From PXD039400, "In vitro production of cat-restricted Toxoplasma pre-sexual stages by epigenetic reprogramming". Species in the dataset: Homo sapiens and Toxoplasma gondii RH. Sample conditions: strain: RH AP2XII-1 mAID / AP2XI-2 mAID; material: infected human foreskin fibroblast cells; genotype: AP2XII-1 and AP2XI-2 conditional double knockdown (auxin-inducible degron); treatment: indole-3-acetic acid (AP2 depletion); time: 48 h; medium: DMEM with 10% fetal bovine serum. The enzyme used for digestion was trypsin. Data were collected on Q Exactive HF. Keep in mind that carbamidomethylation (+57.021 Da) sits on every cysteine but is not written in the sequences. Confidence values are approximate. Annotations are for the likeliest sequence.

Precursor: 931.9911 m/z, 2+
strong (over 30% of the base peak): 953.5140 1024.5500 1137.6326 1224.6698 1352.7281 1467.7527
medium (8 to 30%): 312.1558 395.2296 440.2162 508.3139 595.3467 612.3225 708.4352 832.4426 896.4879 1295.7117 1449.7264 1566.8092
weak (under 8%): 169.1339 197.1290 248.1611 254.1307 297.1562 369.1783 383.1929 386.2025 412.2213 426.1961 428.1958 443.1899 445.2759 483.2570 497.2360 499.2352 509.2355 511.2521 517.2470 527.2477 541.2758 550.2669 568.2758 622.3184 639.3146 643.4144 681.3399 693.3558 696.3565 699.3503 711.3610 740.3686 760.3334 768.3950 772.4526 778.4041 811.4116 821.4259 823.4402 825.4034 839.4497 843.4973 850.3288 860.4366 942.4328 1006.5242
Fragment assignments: 248.1611: y2 +TK, 395.2296: y3 +F, 508.3139: y4 +I, 595.3467: y5 +S, 708.4352: y6 +L, 896.4879: y8 +GM, 953.5140: y9 +G, 1024.5500: y10 +A, 1137.6326: y11 +L, 1224.6698: y12 +S, 1295.7117: y13 +A, 1352.7281: y14 +G, 1467.7527: y15 +D, 1566.8092: y16 +V, 832.4426: y17^2+ +P, 297.1562: b4, 511.2521: b6 +VD, 568.2758: b7 +G, 639.3146: b8 +A, 823.4402: y17-H2O^2+, 550.2669: b7-H2O, 483.2570: a6, 169.1339: internal PV-CO, 197.1290: internal PV, 312.1558: internal PVD, 369.1783: internal PVDG, 383.1929: internal APVD, 440.2162: internal PVDGA, 527.2477: internal PVDGAS
Top hit: AGAPVDGASLAGGMLSIFTK (confidence 0.99)
PTMs: none
Chemical formula: C82H135N21O26S
Calculated monoisotopic mass: 1861.9608 Da
Mass error: +3.7 ppm
Matched intensity: 83%
Bond coverage: 15 of 19
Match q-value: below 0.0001
Neutral mass: 1861.968 Da